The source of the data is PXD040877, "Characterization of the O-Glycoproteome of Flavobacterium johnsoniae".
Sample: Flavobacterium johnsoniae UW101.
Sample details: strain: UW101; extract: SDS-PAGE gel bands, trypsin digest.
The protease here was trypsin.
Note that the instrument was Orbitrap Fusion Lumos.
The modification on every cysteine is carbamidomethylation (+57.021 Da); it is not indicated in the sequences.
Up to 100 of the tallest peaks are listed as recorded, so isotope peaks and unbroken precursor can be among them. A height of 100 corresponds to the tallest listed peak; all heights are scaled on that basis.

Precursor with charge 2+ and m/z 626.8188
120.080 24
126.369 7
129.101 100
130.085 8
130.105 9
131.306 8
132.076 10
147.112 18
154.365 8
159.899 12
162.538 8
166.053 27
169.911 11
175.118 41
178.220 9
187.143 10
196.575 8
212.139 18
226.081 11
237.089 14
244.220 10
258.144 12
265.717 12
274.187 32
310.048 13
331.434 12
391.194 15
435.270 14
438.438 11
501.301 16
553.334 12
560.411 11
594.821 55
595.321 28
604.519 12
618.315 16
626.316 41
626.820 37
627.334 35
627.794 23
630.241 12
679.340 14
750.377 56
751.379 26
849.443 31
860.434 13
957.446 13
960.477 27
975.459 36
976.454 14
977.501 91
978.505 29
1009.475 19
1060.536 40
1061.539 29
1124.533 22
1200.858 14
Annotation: y1 +R (175.118); y2 +V (274.187); y5 +FEE (679.340); y6 +A (750.377); y7 +V (849.443); y8 +Q (977.501); y9 +M(ox) (1124.533); y8-NH3 (960.477); y9-CH4SO (1060.536); b2-CH4SO (212.139); precursor-CH4SO²⁺ (594.821); precursor²⁺ (626.820); Imm-F (120.080); precursor-CH4SO²⁺ iso1 (595.321); y6 iso1 (751.379); y8 iso1 (978.505); y9-CH4SO iso1 (1061.539)
Likeliest peptide: KM(ox)QVAFEEVR - 0.99
PTMs: oxidation on M2
Order not fixed by the main ion series: F6-E8